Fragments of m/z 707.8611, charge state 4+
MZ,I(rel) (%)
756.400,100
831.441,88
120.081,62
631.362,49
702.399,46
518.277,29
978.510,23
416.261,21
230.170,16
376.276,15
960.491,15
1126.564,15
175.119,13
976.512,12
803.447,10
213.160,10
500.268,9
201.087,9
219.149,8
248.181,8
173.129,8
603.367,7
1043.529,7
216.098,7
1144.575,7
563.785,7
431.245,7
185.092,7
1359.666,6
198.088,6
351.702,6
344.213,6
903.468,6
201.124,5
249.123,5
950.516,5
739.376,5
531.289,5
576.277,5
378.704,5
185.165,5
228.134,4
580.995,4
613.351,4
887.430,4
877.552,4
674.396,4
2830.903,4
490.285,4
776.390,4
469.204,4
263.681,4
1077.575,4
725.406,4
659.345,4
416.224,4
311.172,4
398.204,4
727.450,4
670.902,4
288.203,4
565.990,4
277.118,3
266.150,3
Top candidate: [TMT6plex]-NSSLAEFVQSLSQTM[Oxidation]GFPQDQIR
How sure: fairly confident, 90%
Formula: C119[13C]4H195N32[15N]O41S
Calculated mass: 2827.4013 Da
Mass error: +4.9 ppm
Observed mass: 2827.415 Da
Order not shown by the fragments: Q9-M15
Fragment assignments: imm F (120.08); SL-CO internal (173.13); y1 (175.12); QS-H2O internal (198.09); AE internal (201.09); SL internal (201.12); QS internal (216.10); VQ internal (228.13); cleaved tag (230.17); EF-CO internal (249.12); y4++ (266.15); EF internal (277.12); y2 (288.20); b1 (344.21); y6++ (378.70); y3 (416.26); b2 (431.25); PQDQ internal (469.20); a3 (490.29); b3-H2O (500.27); b3 (518.28); y4 (531.29); a4 (603.37); b4-H2O (613.35); b4 (631.36); y5 (659.35); b5 (702.40); y6-NH3 (739.38); y6 (756.40); a6 (803.45); b6 (831.44); y7 (903.47); a7 (950.52); y8 (960.49); b7 (978.51); y9-CH4SO (1043.53); b8 (1077.58); y10-CH4SO (1144.58); y12-CH4SO (1359.67)

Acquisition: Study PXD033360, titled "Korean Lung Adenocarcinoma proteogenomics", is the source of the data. Taxonomy: Homo sapiens. Recorded for this sample: material: lung tissue; clinical group: never-smoker lung adenocarcinoma without EGFR or ALK alteration; extract: tryptic peptides, high-pH reversed-phase fraction, global proteome; fraction: 19. Protein cleavage by trypsin. Instrument used: Q Exactive. Fragmentation used: HCD.